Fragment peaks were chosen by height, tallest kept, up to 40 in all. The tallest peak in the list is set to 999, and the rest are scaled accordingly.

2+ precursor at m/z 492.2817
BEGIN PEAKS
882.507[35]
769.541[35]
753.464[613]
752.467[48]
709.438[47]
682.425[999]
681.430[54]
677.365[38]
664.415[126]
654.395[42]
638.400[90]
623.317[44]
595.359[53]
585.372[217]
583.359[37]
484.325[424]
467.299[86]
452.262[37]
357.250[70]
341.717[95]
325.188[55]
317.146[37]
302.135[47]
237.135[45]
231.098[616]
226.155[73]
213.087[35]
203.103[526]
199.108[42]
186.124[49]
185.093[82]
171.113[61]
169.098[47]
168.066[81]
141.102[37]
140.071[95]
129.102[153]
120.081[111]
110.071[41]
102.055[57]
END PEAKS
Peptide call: TEAPTPRLV (99%)
Calculated monoisotopic mass: 982.5447 Da | Matched intensity: 75% | Cleavages seen: 5 of 8 | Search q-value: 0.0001 | From protein: Syndecan-3 (SDC3, O75056) | Protein's organism: Homo sapiens | Neutral mass: 982.549 Da | Stretches of unproven order: P6-V9
Marked peaks:
* 102.055 = Imm-E
* 141.102 = internal AP-CO
* 169.098 = internal AP
* 171.113 = internal PT-CO
* 199.108 = internal PT
* 203.103 = a2
* 213.087 = b2-H2O
* 231.098 = b2
* 302.135 = b3
* 341.717 = y6++
* 452.262 = internal PTPR
* 467.299 = y4-NH3
* 484.325 = y4
* 585.372 = y5
* 664.415 = y6-H2O
* 682.425 = y6
* 753.464 = y7
* 882.507 = y8

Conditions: Sample: Homo sapiens. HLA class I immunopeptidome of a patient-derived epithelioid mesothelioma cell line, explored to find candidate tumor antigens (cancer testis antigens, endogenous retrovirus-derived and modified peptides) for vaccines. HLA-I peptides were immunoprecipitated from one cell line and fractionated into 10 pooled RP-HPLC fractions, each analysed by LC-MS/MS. Enzyme field: none; sample not digested. MS used: Orbitrap Fusion.